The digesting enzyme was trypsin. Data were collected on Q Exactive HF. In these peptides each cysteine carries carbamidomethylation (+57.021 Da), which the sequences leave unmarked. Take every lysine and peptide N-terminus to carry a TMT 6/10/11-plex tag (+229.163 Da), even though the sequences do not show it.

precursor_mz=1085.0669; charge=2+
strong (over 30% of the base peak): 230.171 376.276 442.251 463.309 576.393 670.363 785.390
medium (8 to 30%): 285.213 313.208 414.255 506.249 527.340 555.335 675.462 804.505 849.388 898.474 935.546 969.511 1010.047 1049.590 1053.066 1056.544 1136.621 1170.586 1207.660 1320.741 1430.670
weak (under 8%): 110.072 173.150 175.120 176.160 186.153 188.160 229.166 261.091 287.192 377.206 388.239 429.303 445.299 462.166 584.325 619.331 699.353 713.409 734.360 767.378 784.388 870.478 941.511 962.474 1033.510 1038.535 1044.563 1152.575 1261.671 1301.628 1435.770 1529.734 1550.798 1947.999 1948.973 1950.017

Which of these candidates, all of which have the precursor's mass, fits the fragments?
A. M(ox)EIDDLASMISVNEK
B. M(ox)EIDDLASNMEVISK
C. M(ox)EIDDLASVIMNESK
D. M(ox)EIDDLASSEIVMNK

The answer is M(ox)EIDDLASNMEVISK, option B.

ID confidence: 99%
Ion assignments:
y1 +K 376.276
y2 +S 463.309
y3 +I 576.393
y4 +V 675.462
y5 +E 804.505
y6 +M 935.546
y7 +N 1049.590
y8 +S 1136.621
y9 +A 1207.660
y10 +L 1320.741
y11 +D 1435.770
y12 +D 1550.798
b1 +M(ox) 377.206
b2 +E 506.249
b3 +I 619.331
b4 +D 734.360
b5 +D 849.388
b6 +L 962.474
b7 +A 1033.510
y2-H2O 445.299
b2-CH4SO 442.251
b3-CH4SO 555.335
b4-CH4SO 670.363
b5-CH4SO 785.390
b6-CH4SO 898.474
b7-CH4SO 969.511
b8-CH4SO 1056.544
b9-CH4SO 1170.586
b10-CH4SO 1301.628
b11-CH4SO 1430.670
b12-CH4SO 1529.734
precursor-CH4SO²⁺ 1053.066
internal-SNME 462.166
whole tag 230.171